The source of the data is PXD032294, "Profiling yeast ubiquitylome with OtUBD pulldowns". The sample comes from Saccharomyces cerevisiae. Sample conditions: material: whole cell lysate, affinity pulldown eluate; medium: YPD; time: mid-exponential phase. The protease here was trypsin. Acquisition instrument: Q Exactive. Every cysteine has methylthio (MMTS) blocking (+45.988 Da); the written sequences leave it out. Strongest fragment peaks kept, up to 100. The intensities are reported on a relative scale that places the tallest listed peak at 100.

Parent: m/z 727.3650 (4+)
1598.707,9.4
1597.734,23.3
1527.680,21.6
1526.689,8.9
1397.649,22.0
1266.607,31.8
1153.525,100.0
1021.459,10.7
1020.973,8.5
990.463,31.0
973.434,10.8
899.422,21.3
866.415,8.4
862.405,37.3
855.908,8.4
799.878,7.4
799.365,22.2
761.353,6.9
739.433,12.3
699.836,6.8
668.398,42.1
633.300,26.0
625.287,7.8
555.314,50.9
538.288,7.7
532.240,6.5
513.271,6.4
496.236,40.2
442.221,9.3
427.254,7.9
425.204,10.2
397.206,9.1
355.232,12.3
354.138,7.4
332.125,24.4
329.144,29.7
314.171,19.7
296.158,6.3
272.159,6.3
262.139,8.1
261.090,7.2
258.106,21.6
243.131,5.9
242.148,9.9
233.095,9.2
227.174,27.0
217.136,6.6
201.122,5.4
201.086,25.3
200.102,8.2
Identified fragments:
262.139 y2+
496.236 y4+
633.300 y5+
761.353 y6+
862.405 y7+
990.463 y8+
1153.525 y9+
1266.607 y10+
1397.649 y11+
1526.689 y12+
1597.734 y13+
799.365 y13++
855.908 y14++
899.422 y15++
227.174 b2+
355.232 b3+
555.314 b5+
668.398 b6+
739.433 b7+
973.434 y8-NH3+
625.287 y10-NH3++
538.288 b5-NH3+
200.102 internal AQ
201.086 internal EA
201.122 internal SL
233.095 internal EM-CO
242.148 internal IQ
258.106 internal QE
261.090 internal EM
272.159 internal ASL
296.158 internal EAL-H2O
314.171 internal EAL
329.144 internal QEA
332.125 internal AEM
Peptide: LIQEALAQGNASLAEMIYQTQHSFDK, almost certain
Molecular formula: C127H200N34O42S
Calculated mass: 2905.4280 Da
Precursor error: +1.0 ppm
Bond coverage: 18 of 25
Residues whose order the peaks leave open: E4-A5, Q8-A11, S23-F24, D25-K26